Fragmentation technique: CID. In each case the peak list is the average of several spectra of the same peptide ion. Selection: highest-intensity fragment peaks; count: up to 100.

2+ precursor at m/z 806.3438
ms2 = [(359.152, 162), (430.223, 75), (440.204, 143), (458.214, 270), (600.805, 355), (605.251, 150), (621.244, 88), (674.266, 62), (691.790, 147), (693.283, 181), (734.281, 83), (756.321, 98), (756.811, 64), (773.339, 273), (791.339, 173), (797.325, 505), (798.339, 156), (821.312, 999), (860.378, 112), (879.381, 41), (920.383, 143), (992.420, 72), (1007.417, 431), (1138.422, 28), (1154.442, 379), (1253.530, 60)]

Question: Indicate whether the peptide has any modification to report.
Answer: The answer is yes: oxidation on M6.

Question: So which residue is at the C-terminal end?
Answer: Lysine, i.e. K.

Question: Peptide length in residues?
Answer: It has 15 residues.

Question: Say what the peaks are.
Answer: y6 (734.28) | y7 (821.31) | y8 (920.38) | y9 (1007.42) | y10 (1154.44) | y11 (1253.53) | y12(2+) (691.79) | b4 (359.15) | b5 (458.21) | b6 (605.25) | b8 (791.34) | b10 (992.42) | b5-H2O (440.20) | b7-H2O (674.27) | b8-H2O (773.34) | b9-H2O (860.38) | a5 (430.22) | p-H2O(2+) (797.33)

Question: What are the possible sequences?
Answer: TGAEVM[Oxidation]SVSNDDENK
P(correct): 0.99

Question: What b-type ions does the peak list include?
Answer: b4, b5, b6, b8 and b10.

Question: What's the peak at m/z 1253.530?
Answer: m/z 1253.530, ion y11, the last 11 residues (VMSVSNDDENK), charge 1+.